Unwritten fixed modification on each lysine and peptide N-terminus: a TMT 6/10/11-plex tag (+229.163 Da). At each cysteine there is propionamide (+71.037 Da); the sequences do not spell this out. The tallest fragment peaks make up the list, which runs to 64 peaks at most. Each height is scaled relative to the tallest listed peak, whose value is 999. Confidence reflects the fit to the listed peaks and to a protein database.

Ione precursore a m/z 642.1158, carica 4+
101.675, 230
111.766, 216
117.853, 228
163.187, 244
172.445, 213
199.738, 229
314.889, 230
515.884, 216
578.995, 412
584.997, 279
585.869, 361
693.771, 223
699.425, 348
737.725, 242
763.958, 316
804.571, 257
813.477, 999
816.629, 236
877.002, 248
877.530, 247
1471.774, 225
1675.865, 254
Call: ILNENPEENLFVVHQAIK
Estimated probability: 60%
Measured neutral mass: 2564.434 Da
Fragment ions: 585.87 y8++, 763.96 y11++, 877.00 y13++, 585.00 y13+++, 699.43 b4, 813.48 b5

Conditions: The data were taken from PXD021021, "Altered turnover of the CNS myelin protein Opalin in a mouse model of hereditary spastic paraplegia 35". Sample origin: Mus musculus. Sample details: material: brain myelin; mixed conditions: wild type and FA2H knockout at 6, 13 and 17 months. For digestion, trypsin was used. Instrument used: LTQ Orbitrap Velos. Where isotope peaks gave a fragment's charge, it was converted to its singly charged m/z.